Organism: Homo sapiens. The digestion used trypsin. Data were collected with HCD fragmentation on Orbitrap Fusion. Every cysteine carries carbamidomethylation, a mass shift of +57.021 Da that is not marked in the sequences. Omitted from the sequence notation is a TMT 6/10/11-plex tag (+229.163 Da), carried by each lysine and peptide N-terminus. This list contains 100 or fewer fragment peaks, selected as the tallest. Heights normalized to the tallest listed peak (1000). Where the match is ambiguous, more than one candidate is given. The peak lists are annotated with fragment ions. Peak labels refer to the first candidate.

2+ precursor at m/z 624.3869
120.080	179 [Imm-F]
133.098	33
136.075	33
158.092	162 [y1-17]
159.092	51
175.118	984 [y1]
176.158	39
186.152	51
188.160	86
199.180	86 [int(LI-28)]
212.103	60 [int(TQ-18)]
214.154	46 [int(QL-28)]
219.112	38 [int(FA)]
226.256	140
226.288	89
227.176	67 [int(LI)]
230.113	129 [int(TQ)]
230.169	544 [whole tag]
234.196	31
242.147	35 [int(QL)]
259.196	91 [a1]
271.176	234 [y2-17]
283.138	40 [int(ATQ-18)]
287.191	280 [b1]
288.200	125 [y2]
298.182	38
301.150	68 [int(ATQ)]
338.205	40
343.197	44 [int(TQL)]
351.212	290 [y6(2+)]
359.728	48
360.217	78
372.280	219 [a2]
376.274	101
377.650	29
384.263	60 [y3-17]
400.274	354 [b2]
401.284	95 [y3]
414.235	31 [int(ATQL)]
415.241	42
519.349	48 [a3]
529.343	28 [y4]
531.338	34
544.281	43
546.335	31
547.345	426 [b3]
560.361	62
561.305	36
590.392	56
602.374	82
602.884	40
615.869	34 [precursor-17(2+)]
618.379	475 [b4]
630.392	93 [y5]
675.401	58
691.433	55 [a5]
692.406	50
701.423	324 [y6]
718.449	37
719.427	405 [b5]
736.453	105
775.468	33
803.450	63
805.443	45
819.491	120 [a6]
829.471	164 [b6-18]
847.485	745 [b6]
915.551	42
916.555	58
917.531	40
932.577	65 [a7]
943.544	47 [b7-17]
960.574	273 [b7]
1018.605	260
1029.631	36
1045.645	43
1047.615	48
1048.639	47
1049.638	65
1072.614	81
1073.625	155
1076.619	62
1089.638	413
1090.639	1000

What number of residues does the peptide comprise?
Its length is 9 residues.

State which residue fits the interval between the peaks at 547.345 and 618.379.
Delta = 71.034; match: alanine (A) (residue mass 71.037).

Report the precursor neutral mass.
1246.759 Da, from (m/z − 1.00728) × 2.

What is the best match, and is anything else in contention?
GLFATQLIR (prob. 99%)

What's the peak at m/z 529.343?
Ion y4 is the peak at m/z 529.343: the last 4 residues (QLIR), charge 1+.